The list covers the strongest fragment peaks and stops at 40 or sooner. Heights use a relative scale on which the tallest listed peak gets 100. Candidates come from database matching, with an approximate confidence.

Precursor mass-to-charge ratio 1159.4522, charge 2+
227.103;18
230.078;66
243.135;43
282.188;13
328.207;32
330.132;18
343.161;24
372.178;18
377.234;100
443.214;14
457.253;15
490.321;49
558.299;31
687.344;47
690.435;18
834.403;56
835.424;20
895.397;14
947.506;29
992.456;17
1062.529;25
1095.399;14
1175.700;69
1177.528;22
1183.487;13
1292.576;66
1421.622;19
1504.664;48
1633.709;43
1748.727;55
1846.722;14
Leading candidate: DNLEDET[+79.9663]EDDDLFETEFR[+6.0201] (99%)
Matched intensity: 62%
Source protein: 5'-3' exoribonuclease 1 (XRN1, Q8IZH2)
Organism: Homo sapiens
Precursor neutral mass: 2316.890 Da
Annotation:
328.207 → y2 +FR[+6.0201]
457.253 → y3 +E
558.299 → y4 +T
687.344 → y5 +E
834.403 → y6 +F
947.506 → y7 +L
1062.529 → y8 +D
1177.528 → y9 +D
1292.576 → y10 +D
1421.622 → y11 +E
1846.722 → y14 +DET[+79.9663]
230.078 → b2 +DN
343.161 → b3 +L
1504.664 → y12-H3PO4
1633.709 → y13-H3PO4
1748.727 → y14-H3PO4
243.135 → int LE

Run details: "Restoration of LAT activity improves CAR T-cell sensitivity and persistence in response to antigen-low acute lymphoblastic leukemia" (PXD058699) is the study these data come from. The sample derives from Homo sapiens. Protein digestion was performed with trypsin. Mass spectrometer used: Q Exactive HF-X. Processing: isotope clusters collapsed and converted to charge 1; other peaks left as measured.